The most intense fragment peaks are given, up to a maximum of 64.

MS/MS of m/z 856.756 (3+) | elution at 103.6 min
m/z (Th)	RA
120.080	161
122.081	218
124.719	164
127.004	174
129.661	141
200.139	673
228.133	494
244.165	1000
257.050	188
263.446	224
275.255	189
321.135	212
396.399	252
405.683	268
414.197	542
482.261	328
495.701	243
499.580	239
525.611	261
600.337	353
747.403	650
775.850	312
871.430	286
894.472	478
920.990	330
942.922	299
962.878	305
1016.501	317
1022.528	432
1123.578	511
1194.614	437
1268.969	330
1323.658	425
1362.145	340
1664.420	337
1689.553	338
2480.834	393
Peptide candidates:
* NIADILEM(ox)TVEEATQFFENIPK [fairly high, 90%]
Mods: oxidation on M8
Chemical formula: C114H178N26O39S
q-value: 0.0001
Protein's organism: Staphylococcus aureus
Fragment annotation:
- 120.080: imm(F)
- 200.139: a2
- 228.133: b2
- 244.165: y2
- 414.197: b4
- 600.337: y5
- 747.403: y6
- 894.472: y7
- 1022.528: y8
- 1123.578: y9
- 1194.614: y10
- 1323.658: y11

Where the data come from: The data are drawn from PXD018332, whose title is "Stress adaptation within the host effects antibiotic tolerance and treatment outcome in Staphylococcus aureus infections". Species sampled: Staphylococcus aureus. Proteins were cut into peptides with trypsin. The instrument used was Q Exactive.